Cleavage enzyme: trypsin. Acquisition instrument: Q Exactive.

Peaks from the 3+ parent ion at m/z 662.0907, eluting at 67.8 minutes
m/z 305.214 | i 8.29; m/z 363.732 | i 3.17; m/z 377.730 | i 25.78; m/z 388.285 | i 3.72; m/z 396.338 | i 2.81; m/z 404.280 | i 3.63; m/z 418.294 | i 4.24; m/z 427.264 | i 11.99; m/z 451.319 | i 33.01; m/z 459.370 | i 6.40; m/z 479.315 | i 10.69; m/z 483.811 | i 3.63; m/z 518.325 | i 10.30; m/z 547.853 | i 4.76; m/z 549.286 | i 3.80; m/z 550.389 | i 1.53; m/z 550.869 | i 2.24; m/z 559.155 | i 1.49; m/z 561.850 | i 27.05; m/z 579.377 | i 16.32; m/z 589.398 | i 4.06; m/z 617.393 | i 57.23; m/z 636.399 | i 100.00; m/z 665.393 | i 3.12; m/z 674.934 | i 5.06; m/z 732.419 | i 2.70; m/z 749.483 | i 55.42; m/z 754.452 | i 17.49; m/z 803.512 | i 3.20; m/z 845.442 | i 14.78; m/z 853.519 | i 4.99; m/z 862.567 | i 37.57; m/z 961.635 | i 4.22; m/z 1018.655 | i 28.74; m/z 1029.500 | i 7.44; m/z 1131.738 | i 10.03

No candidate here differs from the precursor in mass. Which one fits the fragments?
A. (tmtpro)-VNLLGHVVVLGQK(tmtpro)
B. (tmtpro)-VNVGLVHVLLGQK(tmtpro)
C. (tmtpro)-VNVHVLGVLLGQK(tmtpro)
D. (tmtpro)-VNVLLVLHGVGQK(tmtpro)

(tmtpro)-VNVHVLGVLLGQK(tmtpro), choice C. Matched b and y ions stand at 7 for A, 11 for B, 18 for C and 7 for D.

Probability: 99%
Marked peaks: y3 636.399, b3 617.393, y4 749.483, y5 862.567, y1 451.319, y7 1018.655, b8^2 561.850, b4^2 377.730, b4 754.452, y2 579.377, b5^2 427.264, b2 518.325, y8 1131.738, cleaved tag 305.214, b10^2 674.934, b5 853.519, y6 961.635, a3 589.398, b1 404.280, b6^2 483.811